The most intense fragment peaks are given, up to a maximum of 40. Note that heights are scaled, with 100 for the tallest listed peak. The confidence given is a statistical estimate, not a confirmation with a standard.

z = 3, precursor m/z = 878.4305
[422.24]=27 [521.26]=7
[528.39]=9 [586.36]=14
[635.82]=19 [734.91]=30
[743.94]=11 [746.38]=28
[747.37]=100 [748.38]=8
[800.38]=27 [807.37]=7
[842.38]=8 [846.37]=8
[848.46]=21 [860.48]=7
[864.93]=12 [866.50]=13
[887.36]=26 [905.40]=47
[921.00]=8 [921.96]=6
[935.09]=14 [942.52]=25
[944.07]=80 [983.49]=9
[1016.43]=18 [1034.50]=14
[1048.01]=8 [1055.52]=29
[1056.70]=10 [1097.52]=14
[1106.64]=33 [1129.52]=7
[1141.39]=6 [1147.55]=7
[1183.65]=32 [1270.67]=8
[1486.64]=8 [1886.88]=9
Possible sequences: {"(tmt)-DLQC(cam)PVLQSSELEGTPEVSC(cam)R": "99%"}
Modifications: a TMT 6/10/11-plex tag on the N-terminus, carbamidomethylation on C4 and carbamidomethylation on C20
Calculated mass: 2632.2676 Da
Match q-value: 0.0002
Protein's organism: Homo sapiens
Observed mass: 2632.270 Da
Order taken from the database: D1-Q3, P5-V6, S10-E11, P16-E17, S19-R21
Fragment matches: 422.24 y3 +SC(cam)R, 521.26 y4 +V, 747.37 y6 +PE, 848.46 y7 +T, 905.40 y8 +G, 1034.50 y9 +E, 1147.55 y10 +L, 846.37 y15++, 586.36 b3 +(tmt)-DLQ, 746.38 b4 +C(cam), 942.52 b6 +PV, 1055.52 b7 +L, 528.39 b7++, 1183.65 b8 +Q, 1270.67 b9 +S, 635.82 b9++, 1486.64 b11 +SE, 743.94 b11++, 800.38 b12++ +L, 864.93 b13++ +E, 1886.88 b15 +GT, 944.07 b15++, 1106.64 b18++ +PEV, 1016.43 y9-H2O, 1129.52 y10-H2O, 734.91 b11-H2O++, 935.09 b15-H2O++, 983.49 b16-H2O++, 1048.01 b17-H2O++, 1097.52 b18-H2O++, 748.38 y6 iso1, 1056.70 b7 iso1

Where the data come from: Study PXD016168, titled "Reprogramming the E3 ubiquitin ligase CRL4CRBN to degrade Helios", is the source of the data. The sample was taken from Homo sapiens. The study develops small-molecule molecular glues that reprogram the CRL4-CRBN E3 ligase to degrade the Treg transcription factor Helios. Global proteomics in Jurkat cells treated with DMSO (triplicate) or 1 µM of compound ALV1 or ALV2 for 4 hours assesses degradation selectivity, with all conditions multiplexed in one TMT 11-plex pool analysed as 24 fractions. Experimental condition: run type: fraction series; strain: Jurkat; material: cells; health: T-cell acute lymphoblastic leukemia cell line; time: 4 hours; tmt channels: vehicle (DMSO) x3, ALV1 1 µM, ALV2 1 µM; fraction: 1. Proteolytic enzyme: trypsin. Fragmentation: CID; instrument: Orbitrap Fusion Lumos. MS2 resolution: low (0.5 m/z tolerance).